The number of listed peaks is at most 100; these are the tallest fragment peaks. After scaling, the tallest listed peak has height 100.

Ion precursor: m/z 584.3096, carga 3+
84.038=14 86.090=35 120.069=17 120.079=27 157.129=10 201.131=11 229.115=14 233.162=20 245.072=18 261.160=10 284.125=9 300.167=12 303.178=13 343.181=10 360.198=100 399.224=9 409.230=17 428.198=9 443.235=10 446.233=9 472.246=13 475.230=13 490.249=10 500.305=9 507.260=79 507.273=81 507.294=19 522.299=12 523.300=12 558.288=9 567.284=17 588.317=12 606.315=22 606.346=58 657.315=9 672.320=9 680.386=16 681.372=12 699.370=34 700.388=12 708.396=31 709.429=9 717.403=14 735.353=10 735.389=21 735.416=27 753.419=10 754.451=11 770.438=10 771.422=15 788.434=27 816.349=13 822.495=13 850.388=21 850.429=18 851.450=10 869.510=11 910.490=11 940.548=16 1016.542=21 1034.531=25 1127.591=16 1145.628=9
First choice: FLGQATVALDEVFGAGR
Confidence: firm
Molecular formula: C79H123N21O24
Calculated monoisotopic mass: 1749.9050 Da
Explained intensity: 43%
Cleavages seen: 9 of 16
Taxon: Homo sapiens
Observed mass: 1749.907 Da
Order taken from the database: F1-L2, G3-Q4, A5-V7, L9-D10, A15-R17
Fragment ions: 120.079 F immonium, 233.162 a2, 261.160 b2, 300.167 b3-H2O, 303.178 y3, 360.198 y4, 399.224 int VALD, 446.233 b4, 490.249 y5-NH3, 507.273 y5, 558.288 y11-H2O(2+), 606.346 y6, 699.370 b7-H2O, 717.403 b7, 735.389 y7, 788.434 b8, 1016.542 b10, 1034.531 y10, 1127.591 b11-H2O

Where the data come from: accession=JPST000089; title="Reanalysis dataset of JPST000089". The sample is from Homo sapiens. Conditions of this sample: strain: TIG-120; material: dermal fibroblast cells. Enzyme used for proteolysis: trypsin. MS used: TripleTOF 5600.